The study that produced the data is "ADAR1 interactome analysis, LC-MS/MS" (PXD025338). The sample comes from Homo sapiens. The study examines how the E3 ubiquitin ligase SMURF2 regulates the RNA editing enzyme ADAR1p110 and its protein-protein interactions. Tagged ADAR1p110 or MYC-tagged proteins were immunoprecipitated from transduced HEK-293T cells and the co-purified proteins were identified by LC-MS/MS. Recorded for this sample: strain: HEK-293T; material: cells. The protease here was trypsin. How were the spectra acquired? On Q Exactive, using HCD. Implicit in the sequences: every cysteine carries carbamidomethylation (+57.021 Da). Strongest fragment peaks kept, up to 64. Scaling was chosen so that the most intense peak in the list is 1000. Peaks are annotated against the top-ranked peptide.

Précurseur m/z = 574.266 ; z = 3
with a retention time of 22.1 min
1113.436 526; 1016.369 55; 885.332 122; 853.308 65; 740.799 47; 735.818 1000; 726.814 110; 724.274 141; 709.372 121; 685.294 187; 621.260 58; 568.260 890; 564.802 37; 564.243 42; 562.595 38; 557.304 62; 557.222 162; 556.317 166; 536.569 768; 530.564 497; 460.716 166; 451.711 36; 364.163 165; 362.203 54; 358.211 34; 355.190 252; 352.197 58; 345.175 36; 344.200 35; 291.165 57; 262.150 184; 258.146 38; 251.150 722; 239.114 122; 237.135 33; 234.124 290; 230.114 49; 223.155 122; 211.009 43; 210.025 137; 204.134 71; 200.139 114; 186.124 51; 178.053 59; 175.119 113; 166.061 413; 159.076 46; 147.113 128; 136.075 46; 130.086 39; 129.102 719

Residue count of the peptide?
15 residues.

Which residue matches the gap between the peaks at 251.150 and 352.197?
gap=101.047; residue=threonine (T); residue mass=101.048

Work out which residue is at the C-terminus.
K, lysine.

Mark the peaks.
147.113 [y1 +K]; 204.134 [y2 +G]; 364.163 [y3 +C]; 564.243 [y5 +AE]; 724.274 [y6 +C]; 853.308 [y7 +E]; 1016.369 [y8 +Y]; 1113.436 [y9 +P]; 557.222 [y9 2+]; 621.260 [y10 2+ +K]; 685.294 [y12 2+ +GA]; 735.818 [y13 2+ +T]; 536.569 [y14 3+ +H]; 251.150 [b2 +IH]; 352.197 [b3 +T]; 129.102 [y1-H2O]; 130.086 [y1-NH3]; 186.124 [y2-H2O]; 726.814 [y13-H2O 2+]; 344.200 [b7-H2O 2+]; 223.155 [a2]; 568.260 [p-H2O 3+]; 159.076 [internal TG]; 200.139 [internal AK]; 230.114 [internal TGA]; 239.114 [internal HT]; 136.075 [imm. Y]

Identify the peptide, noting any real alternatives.
1) IHTGAKPYECAECGK - 99%